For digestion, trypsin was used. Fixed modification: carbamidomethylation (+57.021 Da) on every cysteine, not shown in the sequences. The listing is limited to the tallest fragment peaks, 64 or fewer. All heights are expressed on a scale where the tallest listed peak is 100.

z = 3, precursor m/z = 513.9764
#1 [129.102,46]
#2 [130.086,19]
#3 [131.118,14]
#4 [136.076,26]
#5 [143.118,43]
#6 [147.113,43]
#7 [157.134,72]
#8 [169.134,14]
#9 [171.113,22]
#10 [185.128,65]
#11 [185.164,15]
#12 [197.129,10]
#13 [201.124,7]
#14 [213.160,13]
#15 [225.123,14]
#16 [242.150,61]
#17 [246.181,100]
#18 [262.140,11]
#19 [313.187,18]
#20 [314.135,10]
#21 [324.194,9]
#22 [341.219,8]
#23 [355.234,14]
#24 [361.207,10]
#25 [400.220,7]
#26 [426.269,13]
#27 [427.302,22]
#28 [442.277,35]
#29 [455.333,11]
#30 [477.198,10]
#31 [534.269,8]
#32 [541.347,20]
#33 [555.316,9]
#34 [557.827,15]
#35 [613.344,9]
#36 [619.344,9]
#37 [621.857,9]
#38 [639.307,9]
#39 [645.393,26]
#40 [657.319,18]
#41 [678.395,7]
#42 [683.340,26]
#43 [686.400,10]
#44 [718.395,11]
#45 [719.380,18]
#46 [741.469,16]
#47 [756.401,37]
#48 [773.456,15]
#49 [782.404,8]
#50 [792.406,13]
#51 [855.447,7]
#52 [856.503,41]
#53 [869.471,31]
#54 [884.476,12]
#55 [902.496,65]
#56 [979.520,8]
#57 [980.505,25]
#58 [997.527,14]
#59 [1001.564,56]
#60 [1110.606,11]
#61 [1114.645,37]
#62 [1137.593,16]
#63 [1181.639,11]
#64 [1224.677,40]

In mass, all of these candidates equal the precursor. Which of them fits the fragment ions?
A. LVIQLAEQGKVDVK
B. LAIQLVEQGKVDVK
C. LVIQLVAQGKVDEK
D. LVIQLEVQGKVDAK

Candidate B.

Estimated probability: 99%
Fragment annotation: 129.102 -> y1-18; 130.086 -> y1-17; 147.113 -> y1; 157.134 -> a2; 185.128 -> b2; 185.164 -> internal LV-28; 213.160 -> internal LV; 242.150 -> internal IQ; 246.181 -> y2; 313.187 -> internal AIQ; 341.219 -> internal QLV; 355.234 -> internal IQL; 361.207 -> y3; 400.220 -> internal GKVD; 426.269 -> b4; 557.827 -> y10(2+); 613.344 -> y11-17(2+); 621.857 -> y11(2+); 645.393 -> y6; 678.395 -> y12(2+); 773.456 -> y7; 884.476 -> y8-18; 902.496 -> y8; 1001.564 -> y9; 1114.645 -> y10